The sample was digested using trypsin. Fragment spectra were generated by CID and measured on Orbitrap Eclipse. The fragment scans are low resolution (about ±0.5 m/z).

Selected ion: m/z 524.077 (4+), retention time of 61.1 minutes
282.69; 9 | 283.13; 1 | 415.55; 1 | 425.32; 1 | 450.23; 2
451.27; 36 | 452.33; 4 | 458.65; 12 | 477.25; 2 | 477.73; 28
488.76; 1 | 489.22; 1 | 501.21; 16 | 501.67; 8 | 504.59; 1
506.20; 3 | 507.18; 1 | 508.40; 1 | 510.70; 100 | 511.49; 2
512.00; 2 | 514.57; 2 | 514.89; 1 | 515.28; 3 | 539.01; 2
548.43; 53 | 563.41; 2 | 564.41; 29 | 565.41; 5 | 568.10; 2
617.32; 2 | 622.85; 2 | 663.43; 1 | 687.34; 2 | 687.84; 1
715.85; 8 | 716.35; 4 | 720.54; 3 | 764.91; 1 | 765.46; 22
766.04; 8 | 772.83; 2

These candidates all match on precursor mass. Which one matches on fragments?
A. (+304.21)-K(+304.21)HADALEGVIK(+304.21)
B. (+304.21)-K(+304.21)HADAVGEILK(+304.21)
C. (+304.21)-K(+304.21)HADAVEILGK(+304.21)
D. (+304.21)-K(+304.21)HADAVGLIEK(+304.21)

A: (+304.21)-K(+304.21)HADALEGVIK(+304.21). The b and y ion matches total 15 for A, 6 for B, 3 for C and 2 for D.

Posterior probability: 0.99
Assigned peaks:
- 282.69: y2(2+)
- 451.27: y1
- 452.33: y1 iso1
- 458.65: b7(3+)
- 477.73: b8(3+)
- 510.70: b9(3+)
- 548.43: b10(3+)
- 564.41: y2
- 565.41: y2 iso1
- 622.85: b6(2+)
- 687.34: b7(2+)
- 715.85: b8(2+)
- 720.54: y4
- 765.46: b9(2+)